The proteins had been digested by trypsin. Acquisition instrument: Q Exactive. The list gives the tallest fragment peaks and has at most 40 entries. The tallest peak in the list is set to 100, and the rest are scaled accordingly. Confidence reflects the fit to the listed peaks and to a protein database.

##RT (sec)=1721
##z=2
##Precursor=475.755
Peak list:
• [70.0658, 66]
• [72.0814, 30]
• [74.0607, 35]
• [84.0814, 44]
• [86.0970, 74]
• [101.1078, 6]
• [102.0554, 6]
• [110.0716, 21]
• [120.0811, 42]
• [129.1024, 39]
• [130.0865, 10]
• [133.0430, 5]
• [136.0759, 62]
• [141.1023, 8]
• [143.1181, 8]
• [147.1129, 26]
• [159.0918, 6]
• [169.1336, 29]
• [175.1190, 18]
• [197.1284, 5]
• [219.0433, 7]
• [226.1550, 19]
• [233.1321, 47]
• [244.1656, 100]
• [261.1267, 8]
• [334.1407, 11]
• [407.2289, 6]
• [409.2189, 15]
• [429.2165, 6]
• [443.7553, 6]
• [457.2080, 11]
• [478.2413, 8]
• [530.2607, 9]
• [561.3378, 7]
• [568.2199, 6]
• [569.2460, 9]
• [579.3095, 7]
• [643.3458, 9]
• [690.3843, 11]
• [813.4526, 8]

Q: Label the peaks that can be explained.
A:
70.0658: immonium P
84.0814: immonium K-NH3
86.0970: immonium L/I
101.1078: immonium K
102.0554: immonium E
120.0811: immonium F
129.1024: y1-H2O
130.0865: y1-NH3
147.1129: y1
197.1284: b2-CH4SO
226.1550: y2-H2O
233.1321: a2
244.1656: y2
261.1267: b2
334.1407: EGF internal
443.7553: p-CH4SO++
530.2607: b5-CH4SO
561.3378: y5
643.3458: b6-CH4SO
690.3843: y6

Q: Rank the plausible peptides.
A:
  M(+15.99)IEGFIPK 0.99

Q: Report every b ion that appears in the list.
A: b2.